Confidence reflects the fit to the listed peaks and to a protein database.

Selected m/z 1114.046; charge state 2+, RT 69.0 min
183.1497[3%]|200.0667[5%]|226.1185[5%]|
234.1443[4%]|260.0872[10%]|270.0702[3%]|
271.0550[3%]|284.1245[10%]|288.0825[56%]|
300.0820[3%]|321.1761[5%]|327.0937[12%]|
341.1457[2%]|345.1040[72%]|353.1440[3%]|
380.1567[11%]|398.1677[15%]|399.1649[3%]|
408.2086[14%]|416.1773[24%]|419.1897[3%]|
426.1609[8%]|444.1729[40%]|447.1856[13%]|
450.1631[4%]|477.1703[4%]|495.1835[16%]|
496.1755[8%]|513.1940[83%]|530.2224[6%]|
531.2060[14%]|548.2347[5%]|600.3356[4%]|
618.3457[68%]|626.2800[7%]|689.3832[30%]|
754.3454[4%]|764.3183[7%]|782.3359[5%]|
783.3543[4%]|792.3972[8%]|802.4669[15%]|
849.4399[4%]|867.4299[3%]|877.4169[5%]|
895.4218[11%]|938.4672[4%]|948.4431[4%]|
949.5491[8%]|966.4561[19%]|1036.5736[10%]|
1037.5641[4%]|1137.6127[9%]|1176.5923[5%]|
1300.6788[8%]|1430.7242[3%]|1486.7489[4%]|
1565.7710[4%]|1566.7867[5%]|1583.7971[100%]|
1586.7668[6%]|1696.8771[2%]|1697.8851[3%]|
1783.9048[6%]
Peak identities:
234.1443: y2
321.1761: y3
408.2086: y4
618.3457: y6
689.3832: y7
802.4669: y8
1036.5736: y10
1137.6127: y11
1300.6788: y12
1486.7489: y14
1583.7971: y15
792.3972: y15++
1696.8771: y16
1783.9048: y17
288.0825: b2
345.1040: b3
444.1729: b4
531.2060: b5
600.3356: y6-H2O
1565.7710: y15-H2O
270.0702: b2-H2O
327.0937: b3-H2O
426.1609: b4-H2O
513.1940: b5-H2O
626.2800: b6-H2O
260.0872: a2
416.1773: a4
284.1245: int PGE
447.1856: int PGEY
548.2347: int PGEYT
1566.7867: y15-H2O M+1
1697.8851: y16 M+1
Leading candidate: (cam)-DDGVSIPGEYTSFLAPISSSK 65%; DD(cam)GVSIPGEYTSFLAPISSSK 5%; D(cam)DGVSIPGEYTSFLAPISSSK 5%; anything else 25%
These differ only in where the modification sits.

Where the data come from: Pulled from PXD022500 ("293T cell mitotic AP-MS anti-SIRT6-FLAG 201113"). The sample was taken from Homo sapiens. Recorded for this sample: strain: HEK293T; material: cells; treatment: paclitaxel (mitotic arrest); time: mitosis; medium: DMEM with 10% fetal bovine serum; extract: anti-FLAG immunoprecipitation, in-gel digest. The digestion used trypsin. MS instrument: Q Exactive HF | fragmentation: HCD.